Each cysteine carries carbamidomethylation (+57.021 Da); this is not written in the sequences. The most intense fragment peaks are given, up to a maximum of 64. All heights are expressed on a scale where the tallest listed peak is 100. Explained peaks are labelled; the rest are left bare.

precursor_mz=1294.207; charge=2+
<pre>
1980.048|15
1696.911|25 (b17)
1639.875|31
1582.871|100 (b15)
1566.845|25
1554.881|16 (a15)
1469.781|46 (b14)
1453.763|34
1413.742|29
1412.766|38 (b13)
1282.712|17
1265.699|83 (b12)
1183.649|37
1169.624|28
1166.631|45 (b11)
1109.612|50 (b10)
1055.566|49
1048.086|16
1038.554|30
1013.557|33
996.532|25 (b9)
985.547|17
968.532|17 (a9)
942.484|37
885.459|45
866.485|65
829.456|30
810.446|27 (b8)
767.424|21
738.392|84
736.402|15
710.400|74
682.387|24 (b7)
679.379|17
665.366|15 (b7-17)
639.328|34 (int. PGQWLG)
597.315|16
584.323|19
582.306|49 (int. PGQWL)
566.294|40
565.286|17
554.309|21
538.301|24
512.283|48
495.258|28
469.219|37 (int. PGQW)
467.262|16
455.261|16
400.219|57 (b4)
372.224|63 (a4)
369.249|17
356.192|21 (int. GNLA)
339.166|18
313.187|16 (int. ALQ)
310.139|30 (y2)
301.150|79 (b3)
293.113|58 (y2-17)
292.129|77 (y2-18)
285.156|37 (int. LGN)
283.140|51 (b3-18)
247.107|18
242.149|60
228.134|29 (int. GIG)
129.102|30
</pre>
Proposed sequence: VSNVKPGQWLGVFGIGGLGNLALQY, very strong, 98%
Chemical formula: C121H187N31O32
Calculated mass: 2586.3958 Da
Intensity explained: 50%
Cleavages seen: 13 of 24
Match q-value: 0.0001
Protein match: Alcohol dehydrogenase (adh, Q99W07)
Species: Staphylococcus aureus
Termini: one end was not made by the enzyme
Residues whose order the peaks leave open: V1-N3, K5-G7, L18-L23, Q24-Y25

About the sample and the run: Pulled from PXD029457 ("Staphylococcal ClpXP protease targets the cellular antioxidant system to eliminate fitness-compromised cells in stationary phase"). The material is from Staphylococcus aureus. Digestion: trypsin. Acquired on Orbitrap Fusion Lumos.